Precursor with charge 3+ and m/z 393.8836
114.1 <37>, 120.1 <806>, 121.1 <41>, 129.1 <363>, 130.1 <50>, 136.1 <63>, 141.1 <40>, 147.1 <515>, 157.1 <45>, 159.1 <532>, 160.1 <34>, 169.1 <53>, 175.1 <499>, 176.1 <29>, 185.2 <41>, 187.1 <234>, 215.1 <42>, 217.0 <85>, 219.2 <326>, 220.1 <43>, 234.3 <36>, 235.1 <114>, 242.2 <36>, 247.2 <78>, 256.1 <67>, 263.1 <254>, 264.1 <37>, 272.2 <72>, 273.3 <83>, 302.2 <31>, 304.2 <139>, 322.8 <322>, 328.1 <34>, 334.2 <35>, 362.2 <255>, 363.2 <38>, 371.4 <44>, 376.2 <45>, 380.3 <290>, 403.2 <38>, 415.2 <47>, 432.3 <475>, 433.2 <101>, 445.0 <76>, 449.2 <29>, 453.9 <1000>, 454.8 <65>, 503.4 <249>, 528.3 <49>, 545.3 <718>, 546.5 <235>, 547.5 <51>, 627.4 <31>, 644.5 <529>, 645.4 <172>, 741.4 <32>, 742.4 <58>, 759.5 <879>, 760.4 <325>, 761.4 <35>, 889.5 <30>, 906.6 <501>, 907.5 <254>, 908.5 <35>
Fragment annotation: [(304.2, "y2 +ER"), (432.3, "y3 +K"), (217.0, "y3^2"), (545.3, "y4 +L"), (273.3, "y4^2"), (644.5, "y5 +V"), (322.8, "y5^2"), (759.5, "y6 +D"), (380.3, "y6^2"), (906.6, "y7 +F"), (453.9, "y7^2"), (415.2, "y3-17"), (528.3, "y4-17"), (627.4, "y5-17"), (741.4, "y6-18"), (742.4, "y6-17"), (889.5, "y7-17"), (256.1, "b3-18"), (403.2, "b4-18"), (147.1, "a2"), (175.1, "y1 or b2"), (503.4, "b9^2 or y8^2"), (120.1, "immonium F"), (433.2, "y3 iso1"), (546.5, "y4 iso1"), (645.4, "y5 iso1"), (760.4, "y6 iso1"), (907.5, "y7 iso1")]
Rank 1: SSVFDVLKER
Probability correct: 0.99
Close rivals: n/a
Monoisotopic mass: 1178.6295 Da
Error: -0.5 ppm
Explained intensity: 72%
Cleavages seen: 6 of 9
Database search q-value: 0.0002
From protein: Tyrosine--tRNA ligase (tyrS, B8I3Z3)
Protein positions: 2-11
Protein's organism: Ruminiclostridium cellulolyticum

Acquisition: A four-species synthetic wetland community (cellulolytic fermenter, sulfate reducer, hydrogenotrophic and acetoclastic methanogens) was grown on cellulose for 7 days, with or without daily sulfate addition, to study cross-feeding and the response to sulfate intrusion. Sample details: organism: Ruminiclostridium cellulolyticum + Desulfovibrio vulgaris + Methanospirillum hungatei + Methanosaeta concilii; strain: H10 + Hildenborough + JF-1 + GP6; material: cells (quad-culture cell pellet); medium: modified VM medium with 10 g/L cellulose. Enzyme: trypsin. Instrument: LTQ Orbitrap Elite; fragmentation: HCD. Low-resolution MS/MS; allow 0.5 m/z on fragment masses.